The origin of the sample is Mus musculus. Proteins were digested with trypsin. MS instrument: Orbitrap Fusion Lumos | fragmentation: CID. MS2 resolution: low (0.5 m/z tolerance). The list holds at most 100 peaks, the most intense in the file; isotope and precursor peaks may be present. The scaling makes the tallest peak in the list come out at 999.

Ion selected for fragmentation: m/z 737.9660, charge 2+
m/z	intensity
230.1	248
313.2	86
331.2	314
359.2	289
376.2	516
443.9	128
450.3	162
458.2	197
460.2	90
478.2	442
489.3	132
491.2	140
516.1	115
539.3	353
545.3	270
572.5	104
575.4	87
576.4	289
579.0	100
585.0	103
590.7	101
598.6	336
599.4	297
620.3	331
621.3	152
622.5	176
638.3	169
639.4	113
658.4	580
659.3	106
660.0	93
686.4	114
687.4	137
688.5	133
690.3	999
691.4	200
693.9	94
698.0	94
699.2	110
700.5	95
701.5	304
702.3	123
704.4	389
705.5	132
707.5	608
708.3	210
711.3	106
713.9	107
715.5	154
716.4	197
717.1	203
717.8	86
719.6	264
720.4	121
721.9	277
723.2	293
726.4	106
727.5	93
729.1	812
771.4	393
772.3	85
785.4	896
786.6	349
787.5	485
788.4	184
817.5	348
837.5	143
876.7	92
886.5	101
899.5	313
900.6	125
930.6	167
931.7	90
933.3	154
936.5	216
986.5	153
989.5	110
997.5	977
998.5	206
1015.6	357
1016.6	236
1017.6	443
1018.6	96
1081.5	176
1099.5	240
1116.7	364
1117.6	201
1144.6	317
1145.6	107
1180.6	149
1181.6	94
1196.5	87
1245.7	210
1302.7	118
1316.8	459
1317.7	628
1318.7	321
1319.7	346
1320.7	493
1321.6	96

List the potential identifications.
[TMT6plex]-EVSLLQSLK[TMT6plex]
Estimated probability: 0.99

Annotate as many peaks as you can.
331.2 (a1); 359.2 (b1); 376.2 (y1); 458.2 (b2); 489.3 (y2); 545.3 (b3); 576.4 (y3); 658.4 (b4); 659.3 (b4 13C); 686.4 (y4-H2O); 687.4 (y4-NH3); 704.4 (y4); 705.5 (y4 13C); 729.1 (precursor-H2O(2+)); 771.4 (b5); 772.3 (b5 13C); 817.5 (y5); 899.5 (b6); 900.6 (b6 13C); 930.6 (y6); 931.7 (y6 13C); 986.5 (b7); 1017.6 (y7); 1018.6 (y7 13C); 1099.5 (b8); 1116.7 (y8); 1117.6 (y8 13C)

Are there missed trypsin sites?
It has none.

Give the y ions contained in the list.
y1, y2, y3, y4, y5, y6, y7 and y8.

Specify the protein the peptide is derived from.
Leucine-rich repeat-containing protein 30 (Lrrc30, Q3UV48), residues 111 to 119.

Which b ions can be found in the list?
b1, b2, b3, b4, b5, b6, b7 and b8.